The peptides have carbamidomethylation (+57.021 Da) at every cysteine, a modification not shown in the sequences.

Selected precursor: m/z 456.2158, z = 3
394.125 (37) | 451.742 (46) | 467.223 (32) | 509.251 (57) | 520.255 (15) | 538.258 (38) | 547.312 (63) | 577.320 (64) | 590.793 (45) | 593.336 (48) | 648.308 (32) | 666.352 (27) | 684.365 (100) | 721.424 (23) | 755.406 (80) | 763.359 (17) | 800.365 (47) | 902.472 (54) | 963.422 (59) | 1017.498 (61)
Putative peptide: ADYDFAHTLDAK
How sure: 99%
Close rivals: -
Modified residues: none | Formula: C61H87N15O21 | Bond coverage: 7 of 11 | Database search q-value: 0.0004 | Observed mass: 1365.626 Da | Order not fixed by the main ion series: T8-K12
Fragment ions:
394.125: internal DYD
451.742: y8²⁺
467.223: internal HTLD
509.251: y9²⁺
547.312: y5
590.793: y10²⁺
648.308: y11²⁺
666.352: y6-H2O
684.365: y6
755.406: y7
902.472: y8
1017.498: y9

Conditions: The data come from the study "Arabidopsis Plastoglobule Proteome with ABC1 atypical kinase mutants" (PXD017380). In terms of species, the sample is from Arabidopsis thaliana. Digested with trypsin. Instrument of acquisition: Q Exactive.